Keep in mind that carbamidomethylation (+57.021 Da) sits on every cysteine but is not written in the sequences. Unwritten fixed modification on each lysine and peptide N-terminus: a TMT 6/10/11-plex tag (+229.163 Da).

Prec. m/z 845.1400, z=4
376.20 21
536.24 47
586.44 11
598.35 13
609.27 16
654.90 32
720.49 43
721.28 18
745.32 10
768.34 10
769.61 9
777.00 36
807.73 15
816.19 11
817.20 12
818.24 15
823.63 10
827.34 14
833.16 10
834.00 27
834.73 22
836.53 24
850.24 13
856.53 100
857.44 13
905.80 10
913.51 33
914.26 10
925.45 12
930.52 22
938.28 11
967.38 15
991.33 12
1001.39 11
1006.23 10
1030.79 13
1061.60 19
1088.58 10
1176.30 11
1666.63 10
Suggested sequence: CPVTYGQCLMLNPPNFCEMDGQCK (confidence 90%)
PTMs: only the fixed ones; Molecular formula: C137[13C]8H227N35[15N]2O43S6; Intensity explained: 63%; Bonds covered: 13 of 23; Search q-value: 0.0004; Protein match: Antileukoproteinase (SLPI, P03973); Residues: 89-112; Taxon: Homo sapiens; Observed mass: 3376.531 Da; Stretches of unproven order: C1-Y5, G6-C8, P14-F16, C17-E18, G21-Q22
Ions assigned:
y1: 376.20
y2: 536.24
b8 2+: 598.35
b9 2+: 654.90
b10 2+: 720.49
y4: 721.28
b11 2+: 777.00
y11 2+: 807.73
y5-H2O: 818.24
b12 2+: 834.00
y5: 836.53
b5: 850.24
y12 2+: 856.53
y13 2+: 913.51
y6: 967.38
b16 2+: 1061.60
b12: 1666.63

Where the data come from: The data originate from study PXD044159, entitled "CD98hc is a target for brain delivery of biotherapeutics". The specimen is from Homo sapiens. The study engineers an Fc-based transport vehicle binding CD98hc (SLC3A2) to carry antibodies across the blood-brain barrier, and characterises its kinetics and biodistribution in knock-in mice and cynomolgus monkeys. These runs are TMT-multiplexed proteomics of isolated brain vessels (capillaries), likely used to profile membrane transporter targets such as CD98hc at the blood-brain barrier. The runs are two TMT sets, each split into 8 high-pH fractions. Cleaved with trypsin. The spectra come from Orbitrap Fusion, and fragmentation was by CID. Low-resolution MS/MS; allow 0.5 m/z on fragment masses.